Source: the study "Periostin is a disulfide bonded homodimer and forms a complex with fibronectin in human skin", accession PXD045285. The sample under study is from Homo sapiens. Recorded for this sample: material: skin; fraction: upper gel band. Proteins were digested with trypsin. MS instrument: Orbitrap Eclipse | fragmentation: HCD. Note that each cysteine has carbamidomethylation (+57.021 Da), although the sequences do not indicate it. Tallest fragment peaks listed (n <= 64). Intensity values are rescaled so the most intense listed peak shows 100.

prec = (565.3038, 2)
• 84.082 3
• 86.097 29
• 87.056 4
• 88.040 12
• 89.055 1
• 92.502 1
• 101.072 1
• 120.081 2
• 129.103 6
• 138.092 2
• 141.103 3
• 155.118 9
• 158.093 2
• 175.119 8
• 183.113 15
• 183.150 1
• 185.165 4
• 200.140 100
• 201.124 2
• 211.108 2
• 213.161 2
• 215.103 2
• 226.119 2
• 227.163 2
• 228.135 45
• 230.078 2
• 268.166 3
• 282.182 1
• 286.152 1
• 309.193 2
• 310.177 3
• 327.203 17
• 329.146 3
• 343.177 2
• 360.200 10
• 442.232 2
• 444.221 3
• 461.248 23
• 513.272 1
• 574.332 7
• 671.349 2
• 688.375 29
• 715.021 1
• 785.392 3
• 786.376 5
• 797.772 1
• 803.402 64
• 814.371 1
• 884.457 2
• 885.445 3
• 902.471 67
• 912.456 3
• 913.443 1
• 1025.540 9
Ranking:
* NLVDNITGQR: very high, 99%
Chemical formula: C46H80N16O17
Intensity explained: 86%
Backbone bonds with an ion: 7 of 9
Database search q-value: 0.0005
From protein: Plectin (PLEC, Q15149)
Organism: Homo sapiens
Measured neutral mass: 1128.593 Da
Residues the ladder does not order: N1-L2, G8-Q9
What each peak is: 86.10: imm(L/I) | 87.06: a1+ | 88.04: imm(D) | 101.07: imm(Q) | 158.09: y1-NH3+ | 175.12: y1+ | 185.17: internal LV-CO | 200.14: a2+ | 211.11: b2-NH3+ | 213.16: internal LV | 215.10: internal VD | 228.14: b2+ | 230.08: internal DN | 286.15: y2-NH3+ | 309.19: b3-H2O+ | 310.18: b3-NH3+ | 327.20: b3+ | 329.15: internal VDN | 343.18: y3-NH3+ | 360.20: y3+ | 442.23: b4+ | 444.22: y4-NH3+ | 461.25: y4+ | 574.33: y5+ | 671.35: y6-NH3+ | 688.38: y6+ | 785.39: y7-H2O+ | 786.38: y7-NH3+ | 803.40: y7+ | 884.46: y8-H2O+ | 885.45: y8-NH3+ | 902.47: y8+